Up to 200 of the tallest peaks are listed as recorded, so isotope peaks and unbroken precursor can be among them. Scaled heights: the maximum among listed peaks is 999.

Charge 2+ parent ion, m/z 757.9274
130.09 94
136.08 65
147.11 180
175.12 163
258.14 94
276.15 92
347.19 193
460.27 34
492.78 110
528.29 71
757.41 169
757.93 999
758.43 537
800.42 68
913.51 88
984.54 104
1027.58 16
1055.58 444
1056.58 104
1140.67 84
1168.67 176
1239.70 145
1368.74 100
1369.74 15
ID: SVNRTELIAAIAEK [90%]
Mods: none
Formula: C65H115N19O22
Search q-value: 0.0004
Precursor neutral mass: 1513.840 Da
Matched peaks: 147.11 is y1 +K, 276.15 is y2 +E, 347.19 is y3 +A, 460.27 is y4 +I, 800.42 is b7, 913.51 is b8 +I, 984.54 is b9 +A, 492.78 is b9^2+, 1055.58 is b10 +A, 528.29 is b10^2+, 1168.67 is b11 +I, 1239.70 is b12 +A, 1368.74 is b13 +E, 130.09 is y1-NH3, 258.14 is y2-H2O, 1027.58 is a10, 1140.67 is a11, 757.93 is precursor^2+, 758.43 is precursor^2+ 13C, 1056.58 is b10 13C, 1369.74 is b13 13C

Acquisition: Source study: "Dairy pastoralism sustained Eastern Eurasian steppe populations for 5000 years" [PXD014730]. Sample details: organism: Homo sapiens (ancient); material: dental calculus; extract: demineralized, SP3 protein extraction. The protein sample was treated with trypsin for digestion. The mass spectrometer used for acquisition was Q Exactive.